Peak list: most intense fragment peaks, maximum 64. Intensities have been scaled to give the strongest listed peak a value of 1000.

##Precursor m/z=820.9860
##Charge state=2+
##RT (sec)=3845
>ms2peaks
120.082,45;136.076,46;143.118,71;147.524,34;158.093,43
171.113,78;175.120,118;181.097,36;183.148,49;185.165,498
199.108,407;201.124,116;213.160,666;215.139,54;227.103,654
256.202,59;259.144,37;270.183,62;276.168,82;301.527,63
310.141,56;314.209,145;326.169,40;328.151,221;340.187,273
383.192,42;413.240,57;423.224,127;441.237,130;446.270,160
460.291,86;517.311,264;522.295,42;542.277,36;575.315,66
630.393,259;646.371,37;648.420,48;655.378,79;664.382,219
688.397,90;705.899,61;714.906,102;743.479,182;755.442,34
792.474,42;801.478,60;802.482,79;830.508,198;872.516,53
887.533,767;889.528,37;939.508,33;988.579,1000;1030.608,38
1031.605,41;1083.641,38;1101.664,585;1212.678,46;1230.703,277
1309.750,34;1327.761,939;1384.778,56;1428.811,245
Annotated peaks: y1 = 175.120, y2 = 276.168, y4 = 446.270, y5 = 517.311, y6 = 630.393, y7 = 743.479, y8 = 830.508, y9 = 887.533, y10 = 988.579, y11 = 1101.664, y12 = 1230.703, y13 = 1327.761, y13 2+ = 664.382, y14 = 1428.811, y14 2+ = 714.906, b2 = 213.160, b3 = 314.209, y1-NH3 = 158.093, y2-NH3 = 259.144, y11-H2O = 1083.641, y13-H2O = 1309.750, y13-H2O 2+ = 655.378, y14-H2O 2+ = 705.899, y15-H2O 2+ = 755.442, b5-H2O = 522.295, a2 = 185.165, int(GI-CO) = 143.118, int(GI) = 171.113, int(TP-H2O) = 181.097, int(TP) = 199.108, int(VT) = 201.124, int(LT) = 215.139, int(PE) = 227.103, int(TPE-H2O) = 310.141, int(TPE) = 328.151, int(PEL) = 340.187, int(TPEL) = 441.237
Candidates, best first:
1. IVTPELTGSLLAGITR (99%)
Molecular formula: C73H129N19O23 | Calculated mass: 1639.9509 Da | Matched intensity: 86% | Cleavages seen: 13 of 15 | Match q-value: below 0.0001 | Protein match: branched-chain-amino-acid transaminase (OGH68_26125, A0ABY6IF85) | Residues: 258-273 | Organism: Streptomyces peucetius | Precursor neutral mass: 1639.957 Da | Stretches of unproven order: I1-V2, G13-I14

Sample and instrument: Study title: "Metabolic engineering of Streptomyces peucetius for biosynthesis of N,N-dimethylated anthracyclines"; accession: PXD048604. Origin (species): Streptomyces peucetius subsp. caesius. The proteins had been digested by trypsin. Mass spectrometer: Q Exactive HF. Fragmentation method: HCD.